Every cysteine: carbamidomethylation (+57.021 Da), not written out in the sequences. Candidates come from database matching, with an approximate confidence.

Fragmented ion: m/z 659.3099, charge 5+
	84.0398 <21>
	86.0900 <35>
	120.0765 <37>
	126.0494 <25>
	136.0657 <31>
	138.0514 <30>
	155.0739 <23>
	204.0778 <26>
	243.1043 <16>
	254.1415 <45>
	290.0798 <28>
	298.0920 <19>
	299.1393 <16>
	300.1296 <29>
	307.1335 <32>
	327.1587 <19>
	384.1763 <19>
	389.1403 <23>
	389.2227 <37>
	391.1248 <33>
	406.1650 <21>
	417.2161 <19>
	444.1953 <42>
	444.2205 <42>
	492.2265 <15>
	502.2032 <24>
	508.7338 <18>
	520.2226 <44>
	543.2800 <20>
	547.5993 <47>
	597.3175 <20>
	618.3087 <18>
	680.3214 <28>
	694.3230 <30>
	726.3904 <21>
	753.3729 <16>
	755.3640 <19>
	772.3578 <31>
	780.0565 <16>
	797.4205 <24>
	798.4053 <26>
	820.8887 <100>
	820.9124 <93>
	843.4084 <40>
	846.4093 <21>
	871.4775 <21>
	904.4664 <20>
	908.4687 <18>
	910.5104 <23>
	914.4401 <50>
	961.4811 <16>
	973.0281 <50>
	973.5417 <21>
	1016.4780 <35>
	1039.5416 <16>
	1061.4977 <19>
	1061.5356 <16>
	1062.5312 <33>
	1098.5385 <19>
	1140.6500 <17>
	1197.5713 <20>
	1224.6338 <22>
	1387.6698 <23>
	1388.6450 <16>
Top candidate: QNYNPQTGIFTCEVPGVYYFAYHVHCK, probability 99%
Modified residues: only the fixed ones
Chemical formula: C151H210N38O42S2
Calculated monoisotopic mass: 3291.4906 Da
Precursor error: +6.8 ppm
Cleavages seen: 13 of 26
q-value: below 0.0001
From protein: Collagen alpha-1(VIII) chain (COL8A1, P27658)
Protein positions: 644-670
Order not fixed by the main ion series: Q1-N2, P5-I9, F10-V14, G16-V17, H25-K27
Annotated peaks: 444.1953 y3 +HCK | 543.2800 y4 +V | 680.3214 y5 +H | 843.4084 y6 +Y | 914.4401 y7 +A | 1061.4977 y8 +F | 694.3230 y10^2 +YY | 772.3578 y12^2 +GV | 820.8887 y13^2 +P | 547.5993 y13^3 | 243.1043 b2 +QN | 406.1650 b3 +Y | 520.2226 b4 +N | 1016.4780 b9 | 389.1403 b3-NH3 | 502.2032 b4-H2O | 417.2161 internal PGVY

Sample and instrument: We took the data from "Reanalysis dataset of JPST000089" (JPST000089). Sample source (organism): Homo sapiens. Sample details: strain: TIG-120; material: dermal fibroblast cells. Protein digestion was performed with trypsin. The instrument was TripleTOF 5600.